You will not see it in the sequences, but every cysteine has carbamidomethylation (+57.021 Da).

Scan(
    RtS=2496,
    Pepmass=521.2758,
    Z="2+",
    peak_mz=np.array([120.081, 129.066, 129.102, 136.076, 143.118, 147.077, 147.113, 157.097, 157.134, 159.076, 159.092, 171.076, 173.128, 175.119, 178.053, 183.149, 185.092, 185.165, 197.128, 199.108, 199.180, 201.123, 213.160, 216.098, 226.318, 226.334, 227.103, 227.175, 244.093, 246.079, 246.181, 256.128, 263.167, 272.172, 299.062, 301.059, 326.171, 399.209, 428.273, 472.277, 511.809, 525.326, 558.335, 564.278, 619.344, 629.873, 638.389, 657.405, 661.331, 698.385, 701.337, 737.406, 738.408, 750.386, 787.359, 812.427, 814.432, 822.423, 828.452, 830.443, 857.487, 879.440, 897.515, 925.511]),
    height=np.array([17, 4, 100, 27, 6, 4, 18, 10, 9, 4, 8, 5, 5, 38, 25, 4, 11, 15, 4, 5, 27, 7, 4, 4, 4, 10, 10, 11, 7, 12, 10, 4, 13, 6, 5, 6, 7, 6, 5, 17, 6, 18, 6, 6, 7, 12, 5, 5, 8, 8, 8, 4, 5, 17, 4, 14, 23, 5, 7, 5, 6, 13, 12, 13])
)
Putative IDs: {"YKMFPEVK": "secure, 99%"}
Modified residues: none; Molecular formula: C50H76N10O12S; Precursor mass error: +0.5 ppm; Matched intensity: 30%; Cleavages seen: 5 of 7; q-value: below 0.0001; Protein's organism: Rattus norvegicus; Observed mass: 1040.537 Da; Residues whose order the peaks leave open: Y1-K2, P5-E6
Fragment assignments: [(147.11, "y1"), (246.18, "y2"), (472.28, "y4"), (619.34, "y5"), (750.39, "y6"), (129.10, "y1-H2O"), (120.08, "immonium F"), (136.08, "immonium Y")]

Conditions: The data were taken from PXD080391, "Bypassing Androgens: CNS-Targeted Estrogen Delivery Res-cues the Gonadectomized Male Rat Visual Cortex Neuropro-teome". Sample from Rattus norvegicus. Visual cortex homogenized in 8 M urea, reduced, alkylated, trypsin digested, C18 cleanup; nanoLC on PepMap Neo C18 with Orbitrap Exploris 480, positive mode, DDA (90 min gradient) and DIA (60 min, variable 8 m/z windows). Sample details: strain: Brown Norway; material: visual cortex; treatment: orchiectomy. Proteolysis was carried out with trypsin. What were the spectra measured on? Orbitrap Exploris 480.